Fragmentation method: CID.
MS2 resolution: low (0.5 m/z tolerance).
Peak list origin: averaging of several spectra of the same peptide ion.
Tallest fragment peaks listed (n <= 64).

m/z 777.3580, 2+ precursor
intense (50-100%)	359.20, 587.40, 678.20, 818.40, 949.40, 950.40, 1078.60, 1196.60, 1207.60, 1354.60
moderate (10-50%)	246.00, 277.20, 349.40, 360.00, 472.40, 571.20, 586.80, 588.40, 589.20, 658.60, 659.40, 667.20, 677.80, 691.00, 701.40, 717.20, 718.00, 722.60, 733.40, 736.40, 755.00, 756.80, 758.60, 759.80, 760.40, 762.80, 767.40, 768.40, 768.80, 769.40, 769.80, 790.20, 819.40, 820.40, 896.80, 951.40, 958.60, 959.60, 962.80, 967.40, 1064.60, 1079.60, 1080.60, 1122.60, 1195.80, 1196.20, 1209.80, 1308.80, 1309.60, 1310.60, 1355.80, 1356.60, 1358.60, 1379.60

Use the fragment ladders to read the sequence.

Neutral mass 1552.701 Da (precursor m/z 777.3580, 2+).

From a start of water plus a proton (19.018), the y ions read from the C-terminal end:
y2 246.00: +226.98 = tentatively A + R, or K/Q + V, or L/I + N, order unknown
y3 359.20: +113.20 = L/I
y4 472.40: +113.20 = L/I
y5 587.40: +115.00 = D
y6 658.60: +71.20 = A
y 818.40: +159.80 = tentatively C + G, order unknown
y 949.40: +131.00 = M
y 1078.60: +129.20 = E
y 1207.60: +129.00 = E
y 1354.60: +147.00 = F
Delta mass, final y ion to intact peptide (MH+): 199.11 = tentatively A + K/Q, order unknown

b series, N-terminal residue first, counted from a proton (1.007):
b 736.40: +735.39 = a gap (residues unknown)
b 967.40: +231.00 = tentatively C + K/Q, order unknown
b 1379.60: +412.20 = a gap (residues unknown)
Final b -> MH+ less water: 156.10 = R

Joining the ladders at b 1379.60 and y 246.00: 70.88 = A

From these steps alone: (199.11 Da)FEEM(159.80 Da)ADLLAR. L = Leu or Ile.

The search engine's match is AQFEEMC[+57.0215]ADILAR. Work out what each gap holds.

199.11 Da is AQ, whose residues add up to 199.096.
159.80 Da is C[+57.0215], whose residues add up to 160.031.
Whole peptide: calculated 1552.701 Da, measured 1552.701.

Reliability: high
Peak assignments:
246.00 y2
359.20 y3
472.40 y4
587.40 y5
588.40 y5 isotope
658.60 y6
677.80 y11++
736.40 b6
768.40 parent-H2O++
818.40 y7
819.40 y7 isotope
949.40 y8
950.40 y8 isotope
967.40 b8
1064.60 b9-H2O
1078.60 y9
1079.60 y9 isotope
1207.60 y10
1354.60 y11
1379.60 b12